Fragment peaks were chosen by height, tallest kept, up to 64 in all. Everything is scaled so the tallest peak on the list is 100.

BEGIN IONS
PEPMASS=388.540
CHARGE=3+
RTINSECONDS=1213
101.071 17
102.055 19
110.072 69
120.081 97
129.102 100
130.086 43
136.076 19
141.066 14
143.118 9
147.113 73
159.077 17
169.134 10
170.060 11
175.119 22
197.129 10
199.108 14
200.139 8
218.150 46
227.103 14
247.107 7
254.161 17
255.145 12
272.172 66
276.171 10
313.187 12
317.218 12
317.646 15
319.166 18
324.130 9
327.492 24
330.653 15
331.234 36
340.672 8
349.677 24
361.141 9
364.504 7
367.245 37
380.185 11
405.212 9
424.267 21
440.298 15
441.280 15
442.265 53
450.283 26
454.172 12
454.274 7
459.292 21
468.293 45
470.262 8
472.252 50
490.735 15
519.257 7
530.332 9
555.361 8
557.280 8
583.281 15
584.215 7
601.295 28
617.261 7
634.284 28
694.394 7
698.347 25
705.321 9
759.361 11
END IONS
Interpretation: FKENDAQLAK
Confidence: high, 99%
Other contenders: none
Modifications: none | Elemental formula: C51H82N14O17 | Monoisotopic mass: 1162.5982 Da | Share of listed intensity explained: 44% | Bonds covered: 8 of 9 | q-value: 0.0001 | Measured neutral mass: 1162.598 Da
Fragment matches:
- Q immonium, 101.071
- E immonium, 102.055
- F immonium, 120.081
- y1-H2O, 129.102
- y1-NH3, 130.086
- y1, 147.113
- y2-H2O, 200.139
- y2, 218.150
- b2, 276.171
- AQL internal, 313.187
- b5 2+, 317.646
- y3, 331.234
- b3, 405.212
- y4-H2O, 441.280
- y4-NH3, 442.265
- y4, 459.292
- b4, 519.257
- y5, 530.332
- b5-NH3, 617.261
- b5, 634.284
- b6, 705.321
Likely also present: RPLTPEAEPR, 3+, precursor 389.22. Ions: y1 175.119, b2 254.161, y2 272.172, b3 367.245, b4 468.293, y4 472.252, y5 601.295, y6 698.347

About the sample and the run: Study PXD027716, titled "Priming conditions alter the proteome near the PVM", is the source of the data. Sample organism: Mus musculus. Conditions of this sample: strain: T. gondii ME49 expressing GFP and luciferase; material: bone marrow-derived dendritic cells; treatment: Toxoplasma gondii infection; time: 2 h post-infection. Proteins were subjected to digestion with trypsin. Mass spectrometer: Q Exactive HF. Fragmentation method: HCD.